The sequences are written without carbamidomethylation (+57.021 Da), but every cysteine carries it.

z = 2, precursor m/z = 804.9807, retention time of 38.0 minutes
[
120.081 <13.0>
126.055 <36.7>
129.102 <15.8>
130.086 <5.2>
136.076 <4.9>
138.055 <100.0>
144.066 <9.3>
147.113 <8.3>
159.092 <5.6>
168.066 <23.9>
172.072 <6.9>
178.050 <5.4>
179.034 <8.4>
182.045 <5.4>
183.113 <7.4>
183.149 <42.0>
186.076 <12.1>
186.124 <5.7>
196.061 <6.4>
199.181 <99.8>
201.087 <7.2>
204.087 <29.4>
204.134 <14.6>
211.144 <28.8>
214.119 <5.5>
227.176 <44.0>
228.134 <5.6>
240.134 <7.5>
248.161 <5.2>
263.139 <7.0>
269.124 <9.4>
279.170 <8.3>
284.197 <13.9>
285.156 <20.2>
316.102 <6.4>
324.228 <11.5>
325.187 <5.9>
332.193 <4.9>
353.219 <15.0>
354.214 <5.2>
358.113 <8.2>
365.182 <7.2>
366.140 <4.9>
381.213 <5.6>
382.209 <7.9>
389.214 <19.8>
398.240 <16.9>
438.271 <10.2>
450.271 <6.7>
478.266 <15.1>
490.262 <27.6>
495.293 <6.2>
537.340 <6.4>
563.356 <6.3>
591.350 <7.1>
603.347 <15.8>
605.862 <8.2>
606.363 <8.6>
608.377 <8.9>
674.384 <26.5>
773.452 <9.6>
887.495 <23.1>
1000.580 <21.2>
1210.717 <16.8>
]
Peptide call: LIGNPIINVALTGQGK as its M+1 isotope
Confidence: probable
Mods: none | Calculated mass: 1606.9406 Da | Explained intensity: 63%
Ions assigned:
mz,ion
147.113,y1 +K
204.134,y2 +G
332.193,y3 +Q
389.214,y4 +G
490.262,y5 +T
603.347,y6 +L
674.384,y7 +A
773.452,y8 +V
887.495,y9 +N
1000.580,y10 +I
1210.717,y12 +PI
605.862,y12 2+
227.176,b2 +LI
284.197,b3 +G
398.240,b4 +N
495.293,b5 +P
608.377,b6 +I
129.102,y1-H2O
130.086,y1-NH3
186.124,y2-H2O
381.213,b4-NH3
478.266,b5-NH3
591.350,b6-NH3
199.181,a2
172.072,int(GN)
183.149,int(PI-CO)
211.144,int(PI)
214.119,int(NV)
228.134,int(IN)
269.124,int(GNP)
285.156,int(IGN)
324.228,int(PII)
325.187,int(NPI)
382.209,int(IGNP)
438.271,int(NPII)
537.340,int(PIINV)
606.363,y12 2+ iso1

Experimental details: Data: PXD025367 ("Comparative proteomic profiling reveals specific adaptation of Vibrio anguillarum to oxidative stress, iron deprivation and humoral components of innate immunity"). Conditions of this sample: organism: Vibrio anguillarum. The digest was prepared with trypsin. How were the spectra acquired? On Q Exactive, using HCD.